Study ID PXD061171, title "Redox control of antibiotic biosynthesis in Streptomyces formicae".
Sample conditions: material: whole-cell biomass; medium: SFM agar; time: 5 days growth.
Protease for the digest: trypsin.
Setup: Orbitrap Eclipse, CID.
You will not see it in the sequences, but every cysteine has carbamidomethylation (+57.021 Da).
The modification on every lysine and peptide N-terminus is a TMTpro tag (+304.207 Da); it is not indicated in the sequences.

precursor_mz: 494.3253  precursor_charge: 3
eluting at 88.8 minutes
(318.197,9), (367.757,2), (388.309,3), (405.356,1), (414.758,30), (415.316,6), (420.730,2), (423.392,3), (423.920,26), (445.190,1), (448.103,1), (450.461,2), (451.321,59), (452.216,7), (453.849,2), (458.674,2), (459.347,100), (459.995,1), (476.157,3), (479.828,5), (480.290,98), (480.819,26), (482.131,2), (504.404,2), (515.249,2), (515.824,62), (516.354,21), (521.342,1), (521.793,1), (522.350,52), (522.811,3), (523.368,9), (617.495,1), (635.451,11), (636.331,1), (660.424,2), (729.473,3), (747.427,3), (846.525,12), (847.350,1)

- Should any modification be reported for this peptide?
  Nope.

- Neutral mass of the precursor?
  It is 1479.954 Da, since (m/z − 1.00728) × 3 gives that value.

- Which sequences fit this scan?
  ELLSVLAK
Match confidence: 99%

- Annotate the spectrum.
  451.321 (y(1) +K), 522.350 (y(2) +A), 635.451 (y(3) +L), 367.757 (y(4)²⁺ +V), 660.424 (b(3) +ELL), 846.525 (b(5) +SV)

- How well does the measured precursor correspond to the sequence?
  Using the theoretical m/z of 494.3247, one obtains an error of +1.3 ppm.

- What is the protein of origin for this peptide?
  J domain-containing protein (KY5_4105, A0A291QCD3), residues 233 to 240.

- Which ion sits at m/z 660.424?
  The peak at m/z 660.424 is assigned to b(3), which represents the first 3 residues (ELL), charge 1+.

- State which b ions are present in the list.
  b3 and b5.